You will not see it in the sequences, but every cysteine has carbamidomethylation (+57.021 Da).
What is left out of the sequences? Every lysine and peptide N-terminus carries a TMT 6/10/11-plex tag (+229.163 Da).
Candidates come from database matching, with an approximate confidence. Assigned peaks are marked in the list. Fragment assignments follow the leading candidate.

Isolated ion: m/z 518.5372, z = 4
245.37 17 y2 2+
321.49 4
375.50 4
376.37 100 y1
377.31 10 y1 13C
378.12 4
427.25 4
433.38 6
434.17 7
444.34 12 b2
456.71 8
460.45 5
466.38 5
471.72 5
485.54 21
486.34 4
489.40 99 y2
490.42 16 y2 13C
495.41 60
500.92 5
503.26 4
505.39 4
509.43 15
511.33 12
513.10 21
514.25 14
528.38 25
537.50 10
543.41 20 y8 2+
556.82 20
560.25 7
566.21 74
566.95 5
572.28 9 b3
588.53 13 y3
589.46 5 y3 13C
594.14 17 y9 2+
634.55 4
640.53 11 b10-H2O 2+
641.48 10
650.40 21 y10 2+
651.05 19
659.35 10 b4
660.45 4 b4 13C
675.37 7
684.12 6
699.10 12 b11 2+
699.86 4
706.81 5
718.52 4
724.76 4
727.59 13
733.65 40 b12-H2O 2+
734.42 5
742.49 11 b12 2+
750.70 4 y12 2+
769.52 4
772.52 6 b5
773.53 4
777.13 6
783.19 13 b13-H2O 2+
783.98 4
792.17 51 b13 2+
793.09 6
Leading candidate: VDQSILTGESVSVIK with a calcium ion in place of two protons (+37.947 Da); the site is not settled 0.90
Neutral mass: 2070.120 Da

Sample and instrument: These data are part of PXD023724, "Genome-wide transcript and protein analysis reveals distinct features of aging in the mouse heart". Origin (species): Mus musculus. The sample: strain: Diversity Outbred; material: heart; mixed in run: 10 mice of ages 6, 12 and 18 months, both sexes. The sample was digested using trypsin. Note that the data were acquired on Orbitrap Fusion with CID fragmentation. Fragments were measured at unit resolution, so match them within 0.5 m/z.